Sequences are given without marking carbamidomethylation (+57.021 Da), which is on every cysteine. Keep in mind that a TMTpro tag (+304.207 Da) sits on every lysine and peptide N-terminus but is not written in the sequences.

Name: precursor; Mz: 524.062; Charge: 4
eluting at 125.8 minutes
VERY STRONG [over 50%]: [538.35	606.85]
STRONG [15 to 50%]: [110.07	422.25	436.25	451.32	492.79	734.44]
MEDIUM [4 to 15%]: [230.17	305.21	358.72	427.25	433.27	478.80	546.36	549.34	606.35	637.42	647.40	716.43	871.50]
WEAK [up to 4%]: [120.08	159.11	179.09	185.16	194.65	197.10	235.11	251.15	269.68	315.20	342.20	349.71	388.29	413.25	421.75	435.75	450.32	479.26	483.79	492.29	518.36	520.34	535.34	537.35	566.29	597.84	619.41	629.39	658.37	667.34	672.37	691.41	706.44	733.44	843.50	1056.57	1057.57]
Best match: QITSHLLDMLVSK
Match confidence: 99%
Modifications: only the fixed ones
Bonds covered: 12 of 12
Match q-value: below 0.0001
Neutral mass: 2092.219 Da
Matched peaks: b8 2+ at 606.85 | y2 at 538.35 | b5 2+ at 436.25 | imm(H) at 110.07 | b6 2+ at 492.79 | b4 at 734.44 | y1 at 451.32 | b5-H2O 2+ at 427.25 | b7 2+ at 549.34 | y3 at 637.42 | b3 at 647.40 | b4-H2O at 716.43 | b1 at 433.27 | intact tag at 305.21 | b5 at 871.50 | b2 at 546.36 | y2 2+ at 269.68 | internal HLLD at 479.26 | b9 2+ at 672.37 | a3 at 619.41 | internal LLD at 342.20 | b8-H2O 2+ at 597.84 | a5 at 843.50 | internal HL at 251.15 | a4 at 706.44 | b3-H2O at 629.39 | b6-H2O 2+ at 483.79 | y2-H2O at 520.34 | a2 at 518.36

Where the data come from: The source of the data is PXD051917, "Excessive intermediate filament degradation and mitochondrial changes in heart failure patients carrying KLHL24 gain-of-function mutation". organism=Homo sapiens. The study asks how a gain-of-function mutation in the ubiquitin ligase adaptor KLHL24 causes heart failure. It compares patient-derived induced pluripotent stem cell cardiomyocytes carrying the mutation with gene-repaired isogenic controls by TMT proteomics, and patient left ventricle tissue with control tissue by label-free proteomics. Proteolysis was carried out with trypsin. Fragmentation by HCD; spectra measured on Orbitrap Exploris 480.